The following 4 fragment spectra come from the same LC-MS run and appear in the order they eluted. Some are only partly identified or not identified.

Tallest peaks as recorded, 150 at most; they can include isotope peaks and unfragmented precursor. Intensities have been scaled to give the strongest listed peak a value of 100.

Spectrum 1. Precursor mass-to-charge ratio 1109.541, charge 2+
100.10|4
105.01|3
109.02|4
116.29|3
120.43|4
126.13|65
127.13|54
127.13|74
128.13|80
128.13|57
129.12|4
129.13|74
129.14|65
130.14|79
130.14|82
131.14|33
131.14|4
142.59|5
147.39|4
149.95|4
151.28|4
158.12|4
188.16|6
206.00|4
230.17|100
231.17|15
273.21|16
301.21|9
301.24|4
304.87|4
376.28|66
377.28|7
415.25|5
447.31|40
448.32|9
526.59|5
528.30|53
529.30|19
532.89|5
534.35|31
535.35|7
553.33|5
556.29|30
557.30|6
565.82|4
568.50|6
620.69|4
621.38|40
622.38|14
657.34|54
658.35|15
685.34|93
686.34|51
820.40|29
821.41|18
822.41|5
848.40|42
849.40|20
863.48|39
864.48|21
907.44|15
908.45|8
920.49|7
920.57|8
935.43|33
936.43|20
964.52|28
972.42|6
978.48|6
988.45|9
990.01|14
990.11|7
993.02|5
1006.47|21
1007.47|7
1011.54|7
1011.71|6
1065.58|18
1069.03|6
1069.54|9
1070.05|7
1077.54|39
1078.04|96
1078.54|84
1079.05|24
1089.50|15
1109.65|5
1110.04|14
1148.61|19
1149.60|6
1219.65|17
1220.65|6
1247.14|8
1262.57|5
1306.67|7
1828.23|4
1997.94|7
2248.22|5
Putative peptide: [+229.1629]-AD[-18.0106]SAEYSAM[+15.9949]TTGGQSSAK[+229.1629]
ID confidence: leaning
Could also be: [+229.1629]-ADS[-18.0106]AEYSAM[+15.9949]TTGGQSSAK[+229.1629] [doubtful]
From protein: Myosin-binding protein C, slow-type (Mybpc1, A0A571BEN1)
Peak identities for the leading candidate: tag reporter = 126.13 | tag reporter = 127.13 | tag reporter = 127.13 | tag reporter = 128.13 | tag reporter = 128.13 | tag reporter = 129.13 | tag reporter = 129.14 | tag reporter = 130.14 | tag reporter = 130.14 | tag reporter = 131.14 | tag reporter = 131.14 | intact tag = 230.17 | intact tag isotope = 231.17 | a1 = 273.21 | b1 = 301.21 | y1 = 376.28 | y1 isotope = 377.28 | y2 = 447.31 | y2 isotope = 448.32 | a4 = 528.30 | a4 isotope = 529.30 | y3 = 534.35 | y3 isotope = 535.35 | b4 = 556.29 | b4 isotope = 557.30 | y4 = 621.38 | y4 isotope = 622.38 | a5 = 657.34 | a5 isotope = 658.35 | b5 = 685.34 | b5 isotope = 686.34 | a6 = 820.40 | a6 isotope = 821.41 | a6 2nd isotope = 822.41 | b6 = 848.40 | b6 isotope = 849.40 | y7 = 863.48 | y7 isotope = 864.48 | a7 = 907.44 | a7 isotope = 908.45 | b7 = 935.43 | b7 isotope = 936.43 | y8 = 964.52 | a8 = 978.48 | b8-H2O = 988.45 | b8 = 1006.47 | b8 isotope = 1007.47 | y9 = 1065.58 | precursor-CH4SO 2+ = 1077.54 | precursor-CH4SO 2+ isotope = 1078.04 | precursor-CH4SO 2+ 2nd isotope = 1078.54 | precursor-CH4SO 2+ 3rd isotope = 1079.05 | b9-CH4SO = 1089.50 | y10-CH4SO = 1148.61 | y11-CH4SO = 1219.65 | y11-CH4SO isotope = 1220.65 | y12-CH4SO = 1306.67

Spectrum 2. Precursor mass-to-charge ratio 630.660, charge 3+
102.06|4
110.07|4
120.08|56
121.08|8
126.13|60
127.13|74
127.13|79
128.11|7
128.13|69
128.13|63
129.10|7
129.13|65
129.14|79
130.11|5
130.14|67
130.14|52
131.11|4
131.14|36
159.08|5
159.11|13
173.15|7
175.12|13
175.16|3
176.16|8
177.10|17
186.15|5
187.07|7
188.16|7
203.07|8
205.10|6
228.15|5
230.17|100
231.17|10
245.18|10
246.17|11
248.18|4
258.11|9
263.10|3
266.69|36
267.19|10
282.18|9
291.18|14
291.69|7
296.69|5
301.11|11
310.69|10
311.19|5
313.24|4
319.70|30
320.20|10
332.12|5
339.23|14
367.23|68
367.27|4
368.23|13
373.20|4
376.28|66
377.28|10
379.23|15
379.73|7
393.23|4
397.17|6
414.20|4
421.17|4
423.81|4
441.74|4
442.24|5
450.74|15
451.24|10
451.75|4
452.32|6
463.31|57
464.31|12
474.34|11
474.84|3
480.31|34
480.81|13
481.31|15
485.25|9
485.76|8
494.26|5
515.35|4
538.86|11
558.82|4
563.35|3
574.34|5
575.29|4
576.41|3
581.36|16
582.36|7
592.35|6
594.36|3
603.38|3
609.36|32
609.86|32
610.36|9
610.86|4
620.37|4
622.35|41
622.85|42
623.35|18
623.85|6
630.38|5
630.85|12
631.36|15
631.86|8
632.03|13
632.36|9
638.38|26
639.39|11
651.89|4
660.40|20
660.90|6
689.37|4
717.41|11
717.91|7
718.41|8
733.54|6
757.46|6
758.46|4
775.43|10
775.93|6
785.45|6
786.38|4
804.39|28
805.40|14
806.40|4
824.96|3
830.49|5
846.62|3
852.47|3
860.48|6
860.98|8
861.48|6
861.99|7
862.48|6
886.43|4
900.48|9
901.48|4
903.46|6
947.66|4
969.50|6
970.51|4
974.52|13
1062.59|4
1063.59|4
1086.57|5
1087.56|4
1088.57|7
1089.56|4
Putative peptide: [+229.1629]-HITGFDSVDD[-18.0106]ESK[+229.1629]
ID confidence: leaning
Could also be: [+229.1629]-HITGFDSVD[-18.0106]DESK[+229.1629] [doubtful]
From protein: AMP deaminase 1 (Ampd1, Q3V1D3)
Peak identities for the leading candidate: imm. E = 102.06 | imm. H = 110.07 | imm. F = 120.08 | imm. F isotope = 121.08 | tag reporter = 126.13 | tag reporter = 127.13 | tag reporter = 127.13 | tag reporter = 128.13 | tag reporter = 128.13 | tag reporter = 129.13 | tag reporter = 129.14 | tag reporter = 130.14 | tag reporter = 130.14 | tag reporter = 131.14 | internal TG = 159.08 | internal GF-CO = 177.10 | internal DS = 203.07 | internal GF = 205.10 | intact tag = 230.17 | intact tag isotope = 231.17 | internal FD = 263.10 | b3-H2O 2+ = 282.18 | b3 2+ = 291.18 | b3 2+ isotope = 291.69 | b4-H2O 2+ = 310.69 | b4-H2O 2+ isotope = 311.19 | b4 2+ = 319.70 | b4 2+ isotope = 320.20 | a1 = 339.23 | b1 = 367.23 | b1 isotope = 368.23 | y1 = 376.28 | y1 isotope = 377.28 | b5 2+ = 393.23 | internal TGFD = 421.17 | b6-H2O 2+ = 441.74 | b6-H2O 2+ isotope = 442.24 | b6 2+ = 450.74 | b6 2+ isotope = 451.24 | b6 2+ 2nd isotope = 451.75 | a2 = 452.32 | y2 = 463.31 | y2 isotope = 464.31 | b2 = 480.31 | b2 isotope = 481.31 | b7-H2O 2+ = 485.25 | b7-H2O 2+ isotope = 485.76 | b7 2+ = 494.26 | b3-H2O = 563.35 | y3-H2O = 574.34 | b3 = 581.36 | b3 isotope = 582.36 | y3 = 592.35 | b4-H2O = 620.37 | b4 = 638.38 | b4 isotope = 639.39 | y4 = 689.37 | a5 = 757.46 | a5 isotope = 758.46 | b5 = 785.45 | y5-H2O = 786.38 | y5 = 804.39 | y5 isotope = 805.40 | y5 2nd isotope = 806.40 | y6-NH3 = 886.43 | b6 = 900.48 | b6 isotope = 901.48 | y6 = 903.46 | b7-H2O = 969.50 | b7-H2O isotope = 970.51

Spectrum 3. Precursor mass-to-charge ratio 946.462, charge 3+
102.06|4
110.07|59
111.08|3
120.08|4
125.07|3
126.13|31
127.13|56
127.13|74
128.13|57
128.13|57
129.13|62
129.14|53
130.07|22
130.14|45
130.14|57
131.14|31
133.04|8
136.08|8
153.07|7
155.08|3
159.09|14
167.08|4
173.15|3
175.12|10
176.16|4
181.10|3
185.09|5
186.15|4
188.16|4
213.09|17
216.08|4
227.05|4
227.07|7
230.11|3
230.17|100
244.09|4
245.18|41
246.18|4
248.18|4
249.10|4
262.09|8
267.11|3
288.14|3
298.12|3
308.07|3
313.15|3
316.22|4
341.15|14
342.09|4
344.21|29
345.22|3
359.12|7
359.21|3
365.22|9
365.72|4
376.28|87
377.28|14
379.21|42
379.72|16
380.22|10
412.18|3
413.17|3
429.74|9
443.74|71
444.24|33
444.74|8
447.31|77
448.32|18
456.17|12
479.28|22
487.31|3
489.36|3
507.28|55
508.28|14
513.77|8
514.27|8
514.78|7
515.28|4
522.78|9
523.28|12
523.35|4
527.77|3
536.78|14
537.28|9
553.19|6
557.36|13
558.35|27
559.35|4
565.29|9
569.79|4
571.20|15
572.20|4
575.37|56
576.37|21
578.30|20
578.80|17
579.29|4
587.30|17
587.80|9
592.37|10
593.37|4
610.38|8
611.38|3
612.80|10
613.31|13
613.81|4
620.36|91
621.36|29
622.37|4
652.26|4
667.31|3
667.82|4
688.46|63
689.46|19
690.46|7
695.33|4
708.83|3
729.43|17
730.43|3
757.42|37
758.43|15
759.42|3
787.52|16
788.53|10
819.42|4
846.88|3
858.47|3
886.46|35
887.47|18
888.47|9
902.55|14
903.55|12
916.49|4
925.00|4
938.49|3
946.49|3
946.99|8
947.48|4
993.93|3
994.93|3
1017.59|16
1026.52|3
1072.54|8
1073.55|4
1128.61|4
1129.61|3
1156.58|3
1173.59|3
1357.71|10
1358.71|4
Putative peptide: [+229.1629]-NYLHEWTC[+57.0215]M[+15.9949]PDQN[+0.9840]DVIQAK[+229.1629]
ID confidence: confident
Share of listed intensity explained: 85%
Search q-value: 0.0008
From protein: Nebulin (Neb, A0A571BF58)
Peak identities: imm. E = 102.06 | imm. H = 110.07 | imm. H isotope = 111.08 | tag reporter = 126.13 | tag reporter = 127.13 | tag reporter = 127.13 | tag reporter = 128.13 | tag reporter = 128.13 | tag reporter = 129.13 | tag reporter = 129.14 | tag reporter = 130.14 | tag reporter = 130.14 | tag reporter = 131.14 | imm. C(cam) = 133.04 | imm. Y = 136.08 | imm. W = 159.09 | internal PD-CO = 185.09 | internal PD = 213.09 | intact tag = 230.17 | internal DQ = 244.09 | internal HE-H2O = 249.10 | internal TC[+57.0215] = 262.09 | internal HE = 267.11 | internal WT = 288.14 | internal C[+57.0215]M[+15.9949] = 308.07 | a1 = 316.22 | internal PDQ = 341.15 | b1 = 344.21 | b1 isotope = 345.22 | internal DQN[+0.9840] = 359.12 | y1 = 376.28 | y1 isotope = 377.28 | b4 2+ = 379.21 | b4 2+ isotope = 379.72 | b4 2+ 2nd isotope = 380.22 | b5 2+ = 443.74 | b5 2+ isotope = 444.24 | b5 2+ 2nd isotope = 444.74 | y2 = 447.31 | y2 isotope = 448.32 | internal PDQN[+0.9840] = 456.17 | a2 = 479.28 | b2 = 507.28 | b2 isotope = 508.28 | b6-H2O 2+ = 527.77 | b6 2+ = 536.78 | b6 2+ isotope = 537.28 | y3-H2O = 557.36 | y3-NH3 = 558.35 | y3-NH3 isotope = 559.35 | internal PDQN[+0.9840]D = 571.20 | internal PDQN[+0.9840]D isotope = 572.20 | y3 = 575.37 | y3 isotope = 576.37 | b7-H2O 2+ = 578.30 | b7-H2O 2+ isotope = 578.80 | b7-H2O 2+ 2nd isotope = 579.29 | b7 2+ = 587.30 | b7 2+ isotope = 587.80 | a3 = 592.37 | a3 isotope = 593.37 | b3 = 620.36 | b3 isotope = 621.36 | b3 2nd isotope = 622.37 | b8 2+ = 667.31 | b8 2+ isotope = 667.82 | y4 = 688.46 | y4 isotope = 689.46 | y4 2nd isotope = 690.46 | a4 = 729.43 | a4 isotope = 730.43 | b4 = 757.42 | b4 isotope = 758.43 | b4 2nd isotope = 759.42 | y5 = 787.52 | y5 isotope = 788.53 | b11 2+ = 846.88 | a5 = 858.47 | b5 = 886.46 | b5 isotope = 887.47 | b5 2nd isotope = 888.47 | y6 = 902.55 | y6 isotope = 903.55 | y7 = 1017.59 | b6 = 1072.54 | b6 isotope = 1073.55 | y8-NH3 = 1128.61 | y8-NH3 isotope = 1129.61 | b7 = 1173.59 | y10 = 1357.71 | y10 isotope = 1358.71

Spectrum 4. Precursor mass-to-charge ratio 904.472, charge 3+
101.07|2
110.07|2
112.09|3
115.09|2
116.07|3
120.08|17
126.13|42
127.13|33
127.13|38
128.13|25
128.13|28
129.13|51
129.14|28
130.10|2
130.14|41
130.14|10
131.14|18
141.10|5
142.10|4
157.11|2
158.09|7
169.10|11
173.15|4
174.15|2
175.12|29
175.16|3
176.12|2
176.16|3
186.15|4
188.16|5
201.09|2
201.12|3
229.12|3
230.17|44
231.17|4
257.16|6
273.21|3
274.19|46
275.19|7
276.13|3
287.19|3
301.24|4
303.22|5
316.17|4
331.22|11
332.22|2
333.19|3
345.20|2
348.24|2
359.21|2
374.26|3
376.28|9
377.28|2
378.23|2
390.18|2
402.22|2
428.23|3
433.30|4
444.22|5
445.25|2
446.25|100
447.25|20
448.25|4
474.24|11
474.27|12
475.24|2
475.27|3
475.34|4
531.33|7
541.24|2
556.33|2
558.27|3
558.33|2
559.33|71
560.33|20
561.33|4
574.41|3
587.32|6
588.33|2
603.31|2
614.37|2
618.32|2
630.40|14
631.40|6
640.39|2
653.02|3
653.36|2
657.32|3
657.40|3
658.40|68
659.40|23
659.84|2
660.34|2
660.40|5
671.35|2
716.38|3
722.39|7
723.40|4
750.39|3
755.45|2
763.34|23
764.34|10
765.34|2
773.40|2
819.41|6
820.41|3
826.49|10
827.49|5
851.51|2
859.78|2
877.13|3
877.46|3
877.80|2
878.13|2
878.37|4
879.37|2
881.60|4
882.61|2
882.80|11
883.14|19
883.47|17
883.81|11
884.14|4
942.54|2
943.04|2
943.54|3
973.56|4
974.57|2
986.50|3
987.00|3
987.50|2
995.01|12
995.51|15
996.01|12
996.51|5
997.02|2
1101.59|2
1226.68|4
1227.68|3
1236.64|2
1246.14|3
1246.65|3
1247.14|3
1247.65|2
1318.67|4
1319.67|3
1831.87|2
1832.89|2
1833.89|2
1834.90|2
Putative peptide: [+229.1629]-TDLVPAFQNLM[+15.9949]K[+229.1629]DC[+57.0215]EAEVR with an M+1 precursor
ID confidence: confident
Share of listed intensity explained: 79%
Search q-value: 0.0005
From protein: Serine/threonine-protein phosphatase 2A 65 kDa regulatory subunit A alpha isoform (Ppp2r1a, Q76MZ3)
Peak identities: imm. Q = 101.07 | imm. R-NH3 = 112.09 | imm. F = 120.08 | tag reporter = 126.13 | tag reporter = 127.13 | tag reporter = 127.13 | tag reporter = 128.13 | tag reporter = 128.13 | tag reporter = 129.13 | tag reporter = 129.14 | tag reporter = 130.14 | tag reporter = 130.14 | tag reporter = 131.14 | internal PA-CO = 141.10 | y1-H2O = 157.11 | y1-NH3 = 158.09 | internal PA = 169.10 | y1 = 175.12 | y1 isotope = 176.12 | internal EA = 201.09 | internal DL-CO = 201.12 | internal DL = 229.12 | intact tag = 230.17 | intact tag isotope = 231.17 | y2-NH3 = 257.16 | y2 = 274.19 | y2 isotope = 275.19 | internal FQ = 276.13 | a1 = 303.22 | internal PAF = 316.17 | b1 = 331.22 | b1 isotope = 332.22 | internal FQN = 390.18 | b2-H2O = 428.23 | internal PAFQ = 444.22 | b2 = 446.25 | b2 isotope = 447.25 | b2 2nd isotope = 448.25 | y4 = 474.27 | y4 isotope = 475.27 | a3 = 531.33 | internal PAFQN = 558.27 | b3 = 559.33 | b3 isotope = 560.33 | b3 2nd isotope = 561.33 | y5 = 603.31 | y8 2+ = 618.32 | a4 = 630.40 | a4 isotope = 631.40 | b4-H2O = 640.39 | b4 = 658.40 | b4 isotope = 659.40 | b4 2nd isotope = 660.40 | internal PAFQNL = 671.35 | b5 = 755.45 | y6 = 763.34 | y6 isotope = 764.34 | b6 = 826.49 | b6 isotope = 827.49 | y7 = 878.37 | y7 isotope = 879.37 | precursor-CH4SO 3+ = 882.80 | precursor-CH4SO 3+ isotope = 883.14 | precursor-CH4SO 3+ 2nd isotope = 883.47 | precursor-CH4SO 3+ 3rd isotope = 883.81 | b7 = 973.56 | b7 isotope = 974.57 | y9-CH4SO = 1318.67 | y9-CH4SO isotope = 1319.67

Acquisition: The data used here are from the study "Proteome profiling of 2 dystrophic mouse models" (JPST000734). The sample under study is from Mus musculus. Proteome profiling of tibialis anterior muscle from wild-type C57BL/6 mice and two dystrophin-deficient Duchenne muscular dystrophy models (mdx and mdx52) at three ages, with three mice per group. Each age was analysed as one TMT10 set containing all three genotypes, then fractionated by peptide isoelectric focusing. The digestion used trypsin. Mass spectrometer: Q Exactive. Fragmentation method: HCD.